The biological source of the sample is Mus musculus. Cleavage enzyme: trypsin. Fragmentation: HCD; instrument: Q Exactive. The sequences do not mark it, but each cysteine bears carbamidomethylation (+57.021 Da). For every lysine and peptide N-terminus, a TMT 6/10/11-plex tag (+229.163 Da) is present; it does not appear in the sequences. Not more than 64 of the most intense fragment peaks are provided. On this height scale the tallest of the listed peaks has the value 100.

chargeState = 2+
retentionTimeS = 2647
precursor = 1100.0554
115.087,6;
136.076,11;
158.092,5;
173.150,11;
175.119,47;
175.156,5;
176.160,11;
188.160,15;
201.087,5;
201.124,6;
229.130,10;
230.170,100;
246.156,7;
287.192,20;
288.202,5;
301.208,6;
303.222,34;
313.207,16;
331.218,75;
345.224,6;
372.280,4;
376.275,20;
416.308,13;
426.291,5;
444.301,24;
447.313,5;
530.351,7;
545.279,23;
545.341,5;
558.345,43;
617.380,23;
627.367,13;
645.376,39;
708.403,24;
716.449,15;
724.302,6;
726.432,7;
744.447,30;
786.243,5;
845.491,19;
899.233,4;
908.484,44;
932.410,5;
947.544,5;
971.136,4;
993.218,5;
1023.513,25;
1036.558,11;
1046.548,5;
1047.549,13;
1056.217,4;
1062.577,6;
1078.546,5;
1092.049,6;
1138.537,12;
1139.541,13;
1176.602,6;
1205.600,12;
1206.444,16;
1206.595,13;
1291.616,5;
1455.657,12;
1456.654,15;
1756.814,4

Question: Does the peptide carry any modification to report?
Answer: No modification to report.

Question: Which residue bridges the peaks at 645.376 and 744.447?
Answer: Taking the difference yields 99.071, in agreement with valine (V), residue mass 99.068.

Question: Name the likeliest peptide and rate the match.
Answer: TINSVTTDDDAEYTVVAR
Confidence in the match: near certain, 99%

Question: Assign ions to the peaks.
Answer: 175.12 (y1); 246.16 (y2); 345.22 (y3); 545.34 (y5); 708.40 (y6); 908.48 (y8); 1023.51 (y9); 1138.54 (y10); 1455.66 (y13); 331.22 (b1); 444.30 (b2); 558.35 (b3); 645.38 (b4); 744.45 (b5); 845.49 (b6); 1176.60 (b9); 1291.62 (b10); 158.09 (y1-NH3); 229.13 (y2-NH3); 426.29 (b2-H2O); 627.37 (b4-H2O); 726.43 (b5-H2O); 303.22 (a1); 416.31 (a2); 530.35 (a3); 617.38 (a4); 716.45 (a5); 201.09 (internal-AE); 201.12 (internal-VT); 136.08 (Imm-Y); 230.17 (intact tag); 1139.54 (y10 M+1); 1456.65 (y13 M+1)

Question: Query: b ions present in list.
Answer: b1, b2, b3, b4, b5, b6, b9 and b10.